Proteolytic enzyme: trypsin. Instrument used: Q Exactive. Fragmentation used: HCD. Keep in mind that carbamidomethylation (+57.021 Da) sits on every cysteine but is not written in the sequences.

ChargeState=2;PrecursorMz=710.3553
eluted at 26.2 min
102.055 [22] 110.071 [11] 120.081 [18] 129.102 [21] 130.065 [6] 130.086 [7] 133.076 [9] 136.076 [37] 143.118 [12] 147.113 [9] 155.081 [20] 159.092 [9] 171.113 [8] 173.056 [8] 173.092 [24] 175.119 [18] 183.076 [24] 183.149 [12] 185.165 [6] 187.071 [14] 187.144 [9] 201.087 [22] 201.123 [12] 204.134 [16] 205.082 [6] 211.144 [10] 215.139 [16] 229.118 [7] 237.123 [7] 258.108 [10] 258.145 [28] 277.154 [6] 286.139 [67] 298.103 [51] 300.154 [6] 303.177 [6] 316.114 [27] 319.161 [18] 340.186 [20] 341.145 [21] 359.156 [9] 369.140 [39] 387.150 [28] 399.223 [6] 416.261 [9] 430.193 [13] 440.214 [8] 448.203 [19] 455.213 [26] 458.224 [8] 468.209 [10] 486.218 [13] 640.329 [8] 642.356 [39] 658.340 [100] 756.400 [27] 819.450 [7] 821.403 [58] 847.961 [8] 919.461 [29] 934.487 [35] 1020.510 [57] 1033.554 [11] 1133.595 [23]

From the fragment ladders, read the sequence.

The precursor's neutral mass is 1418.696 Da, given m/z 710.3553 and charge 2+.

y ions: C-terminus first, starting mass water plus a proton (19.018):
y1 147.113: +128.095 = K
y2 204.134: +57.021 = G
y3 319.161: +115.027 = D
y4 448.203: +129.042 = E
y6 658.340: +210.137 = a gap, perhaps L/I + P
y7 821.403: +163.063 = Y
y8 934.487: +113.084 = L/I
y9 1033.554: +99.067 = V
The whole peptide (MH+) lies 386.15 above the last y ion, matching an unassigned stretch

b ladder as read from the N-terminus, with a proton (1.007) as the base:
b2 201.087: +200.080 = a gap, perhaps A + E
b3 316.114: +115.027 = D
b4 387.150: +71.036 = A
b5 486.218: +99.068 = V

These singly charged ions give only part of the sequence: <200.080>DAVLY<210.137>EDGK. L is written for L/I.

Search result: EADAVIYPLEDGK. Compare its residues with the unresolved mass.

The gap of 200.080 is EA, calculated 200.080.
The gap of 210.137 is PL, calculated 210.137.
Calculated mass 1418.693 Da; observed 1418.696 Da.

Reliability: 0.99
Labelled peaks: y1 at 147.113 | y2 at 204.134 | y3 at 319.161 | y4 at 448.203 | y6 at 658.340 | y7 at 821.403 | y8 at 934.487 | y9 at 1033.554 | b2 at 201.087 | b3 at 316.114 | b4 at 387.150 | b5 at 486.218 | y1-H2O at 129.102 | y1-NH3 at 130.086 | y4-H2O at 430.193 | y6-H2O at 640.329 | b2-H2O at 183.076 | b3-H2O at 298.103 | b4-H2O at 369.140 | b5-H2O at 468.209 | a1 at 102.055 | a2 at 173.092 | a4 at 359.156 | a5 at 458.224 | int AV-CO at 143.118 | int AV at 171.113 | int PL-CO at 183.149 | int AD at 187.071 | int PL at 211.144 | int ADA at 258.108 | int IY at 277.154 | int PLE at 340.186 | int PLED at 455.213 | immonium Y at 136.076
Probably co-isolated: DGIITYNPEIQR [z=2] - b2 at 173.056 | y1 at 175.119 | b3 at 286.139 | y2 at 303.177 | b4 at 399.223 | y3 at 416.261 | y5 at 642.356 | y6 at 756.400 | y7 at 919.461 | y8 at 1020.510 | y9 at 1133.595